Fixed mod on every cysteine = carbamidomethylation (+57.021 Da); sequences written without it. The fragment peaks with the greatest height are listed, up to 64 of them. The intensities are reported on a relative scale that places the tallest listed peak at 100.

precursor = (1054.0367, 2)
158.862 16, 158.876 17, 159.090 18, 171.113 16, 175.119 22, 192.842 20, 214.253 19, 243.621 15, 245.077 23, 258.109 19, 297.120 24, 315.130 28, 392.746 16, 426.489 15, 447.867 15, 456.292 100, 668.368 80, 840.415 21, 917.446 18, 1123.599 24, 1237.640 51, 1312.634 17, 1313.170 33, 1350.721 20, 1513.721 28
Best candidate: QEAADELINGLLGDPDPALR
Conf.: fairly high
Mods: none; Chemical formula: C90H147N25O33; Precursor mass error: -0.2 ppm; Explained intensity: 56%; Bonds covered: 8 of 19; Protein: 26S proteasome regulatory subunit RPN2 (ASPBRDRAFT_605661, A0A1L9UHK3); Residues: 653-672; Organism: Aspergillus brasiliensis; Precursor neutral mass: 2106.059 Da; Residues whose order the peaks leave open: Q1-E2, A3-L7, G10-L12, G13-D14, P15-D16, P17-L19
What each peak is:
158.862 16 (unknown), 158.876 17 (unknown), 159.090 18 (unknown), 171.113 16 (int. GL), 175.119 22 (y1), 192.842 20 (unknown), 214.253 19 (unknown), 243.621 15 (unknown), 245.077 23 (int. DE), 258.109 19 (b2), 297.120 24 (unknown), 315.130 28 (unknown), 392.746 16 (unknown), 426.489 15 (unknown), 447.867 15 (unknown), 456.292 100 (y4), 668.368 80 (y6), 840.415 21 (y8), 917.446 18 (unknown), 1123.599 24 (y11), 1237.640 51 (y12), 1312.634 17 (unknown), 1313.170 33 (unknown), 1350.721 20 (y13), 1513.721 28 (unknown)

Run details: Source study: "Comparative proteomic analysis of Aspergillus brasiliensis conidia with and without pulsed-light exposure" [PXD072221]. The sample material stems from Aspergillus brasiliensis CBS 101740. Sample details: strain: CBS 101740; material: conidia; treatment: untreated control; dose: 0 J/cm2. Proteins were cut into peptides with trypsin. Acquisition instrument: Q Exactive HF.